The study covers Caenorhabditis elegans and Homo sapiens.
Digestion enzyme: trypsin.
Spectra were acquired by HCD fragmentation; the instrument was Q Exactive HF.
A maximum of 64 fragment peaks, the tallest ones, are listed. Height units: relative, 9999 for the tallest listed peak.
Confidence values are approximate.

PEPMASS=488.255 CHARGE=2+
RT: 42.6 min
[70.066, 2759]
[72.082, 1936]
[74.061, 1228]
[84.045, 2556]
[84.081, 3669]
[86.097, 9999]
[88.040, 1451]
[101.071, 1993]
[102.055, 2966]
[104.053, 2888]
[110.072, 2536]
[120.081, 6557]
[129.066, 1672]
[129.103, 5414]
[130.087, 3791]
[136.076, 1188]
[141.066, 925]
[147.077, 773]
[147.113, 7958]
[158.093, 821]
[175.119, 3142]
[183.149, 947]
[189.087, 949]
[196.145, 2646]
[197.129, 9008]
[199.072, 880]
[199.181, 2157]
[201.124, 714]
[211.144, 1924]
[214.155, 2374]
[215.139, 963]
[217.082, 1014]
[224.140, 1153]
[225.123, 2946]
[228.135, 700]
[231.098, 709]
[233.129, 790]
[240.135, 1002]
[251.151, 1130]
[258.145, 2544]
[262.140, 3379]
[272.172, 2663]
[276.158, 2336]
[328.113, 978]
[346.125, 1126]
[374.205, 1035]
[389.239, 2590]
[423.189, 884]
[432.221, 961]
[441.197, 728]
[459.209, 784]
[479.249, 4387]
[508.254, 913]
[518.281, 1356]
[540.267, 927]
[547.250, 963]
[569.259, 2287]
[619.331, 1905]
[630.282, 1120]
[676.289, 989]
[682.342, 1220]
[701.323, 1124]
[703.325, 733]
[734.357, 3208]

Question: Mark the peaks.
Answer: 86.10: imm(L/I); 147.11: y1; 129.10: y1-H2O; 479.25: precursor-H2O++; 130.09: y1-NH3; 84.08: imm(K-NH3); 734.36: y6; 102.06: imm(E); 225.12: b2-NH3; 389.24: y3; 84.05: imm(E-H2O); 258.15: y2-H2O; 214.16: a2; 276.16: y2; 569.26: b5-H2O; 101.07: a1; 619.33: y5; 88.04: imm(D); 518.28: y4; 74.06: imm(T); 682.34: b6-H2O; 224.14: b2-H2O; 346.13: internal-DTE; 328.11: internal-DTE-H2O; 459.21: internal-LDTE; 441.20: b4-NH3

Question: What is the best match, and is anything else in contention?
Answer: QLDTELEK - 0.99

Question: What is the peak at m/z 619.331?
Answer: m/z 619.331 corresponds to y5, i.e. the last 5 residues (TELEK), charge 1+.